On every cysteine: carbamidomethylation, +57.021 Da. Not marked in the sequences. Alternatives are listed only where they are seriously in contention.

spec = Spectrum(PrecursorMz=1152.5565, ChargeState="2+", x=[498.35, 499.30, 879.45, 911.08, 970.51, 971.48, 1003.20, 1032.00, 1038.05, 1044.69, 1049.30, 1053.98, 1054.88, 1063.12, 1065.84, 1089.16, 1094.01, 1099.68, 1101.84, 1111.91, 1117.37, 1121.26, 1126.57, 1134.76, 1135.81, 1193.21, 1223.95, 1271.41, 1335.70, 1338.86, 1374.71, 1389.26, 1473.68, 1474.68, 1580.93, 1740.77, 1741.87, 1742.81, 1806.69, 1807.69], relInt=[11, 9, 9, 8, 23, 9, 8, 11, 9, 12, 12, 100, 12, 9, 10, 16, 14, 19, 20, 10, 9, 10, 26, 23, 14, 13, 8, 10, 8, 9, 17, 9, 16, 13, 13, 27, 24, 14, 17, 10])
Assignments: 498.35 y4, 970.51 y8, 971.48 y8 isotope, 1126.57 y10, 1473.68 y13, 1474.68 y13 isotope, 1740.77 y16, 1741.87 y16 isotope, 1806.69 b17, 1807.69 b17 isotope
Leading candidate: SSLEM(ox)PGISFLGVDDELPPER
How sure: fairly confident
Modifications: oxidation on M5
Formula: C100H158N24O36S
Calculated mass: 2303.0991 Da
Share of listed intensity explained: 28%
Protein match: Glycosyltransferase (KP509_16G029000, A0A8T2SXJ4)
Residues: 56-76
Precursor neutral mass: 2303.098 Da

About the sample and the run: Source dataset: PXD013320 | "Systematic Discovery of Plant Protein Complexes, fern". The sample originates from Ceratopteris richardii. The sample: run type: fraction series; material: frond extract; extract: native extract, size exclusion chromatography. Digestion protease: trypsin. MS used: Orbitrap Fusion. The fragment scans are low resolution (about ±0.5 m/z).